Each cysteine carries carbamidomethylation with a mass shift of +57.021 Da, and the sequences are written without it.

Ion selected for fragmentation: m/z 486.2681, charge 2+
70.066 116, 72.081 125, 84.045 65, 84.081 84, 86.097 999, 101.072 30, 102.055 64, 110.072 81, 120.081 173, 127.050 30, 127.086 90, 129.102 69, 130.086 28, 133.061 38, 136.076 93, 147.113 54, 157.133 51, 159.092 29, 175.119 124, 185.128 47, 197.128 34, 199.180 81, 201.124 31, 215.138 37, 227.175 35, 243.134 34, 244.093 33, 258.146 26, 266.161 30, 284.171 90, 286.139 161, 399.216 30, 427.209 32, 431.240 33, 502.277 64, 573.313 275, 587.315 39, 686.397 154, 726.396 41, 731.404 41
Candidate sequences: {"GDLLAAFHK": 0.99}
Modified residues: none; Theoretical neutral mass: 970.5236 Da; Mass error: -2.0 ppm; Explained intensity: 70%; Bond coverage: 6 of 8; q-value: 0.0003
Marked peaks:
70.066 116 (n/a), 72.081 125 (n/a), 84.045 65 (n/a), 84.081 84 (immonium K-NH3), 86.097 999 (immonium L/I), 101.072 30 (n/a), 102.055 64 (n/a), 110.072 81 (immonium H), 120.081 173 (immonium F), 127.050 30 (n/a), 127.086 90 (n/a), 129.102 69 (y(1)-H2O), 130.086 28 (y(1)-NH3), 133.061 38 (n/a), 136.076 93 (n/a), 147.113 54 (y(1)), 157.133 51 (LA-CO internal), 159.092 29 (n/a), 175.119 124 (n/a), 185.128 47 (LA internal), 197.128 34 (n/a), 199.180 81 (LL-CO internal), 201.124 31 (n/a), 215.138 37 (n/a), 227.175 35 (LL internal), 243.134 34 (n/a), 244.093 33 (n/a), 258.146 26 (a(3)), 266.161 30 (y(2)-H2O), 284.171 90 (y(2)), 286.139 161 (b(3)), 399.216 30 (n/a), 427.209 32 (AAFH internal), 431.240 33 (y(3)), 502.277 64 (y(4)), 573.313 275 (y(5)), 587.315 39 (n/a), 686.397 154 (y(6)), 726.396 41 (n/a), 731.404 41 (n/a)

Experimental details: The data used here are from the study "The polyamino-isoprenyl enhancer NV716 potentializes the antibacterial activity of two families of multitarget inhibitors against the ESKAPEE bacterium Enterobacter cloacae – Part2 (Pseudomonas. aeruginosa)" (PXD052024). The origin of the sample is Pseudomonas aeruginosa BWHPSA046. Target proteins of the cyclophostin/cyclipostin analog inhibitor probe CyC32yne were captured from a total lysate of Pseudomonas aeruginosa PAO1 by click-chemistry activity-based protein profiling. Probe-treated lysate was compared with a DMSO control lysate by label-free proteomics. Conditions of this sample: strain: PAO1; material: total cell lysate; extract: streptavidin enrichment of desthiobiotin-clicked proteins. Proteolysis was carried out with trypsin. The mass spectrometer used for acquisition was Q Exactive Plus. These are deconvoluted peaks, so an ion of higher charge, the precursor included, can appear at its 1+ m/z.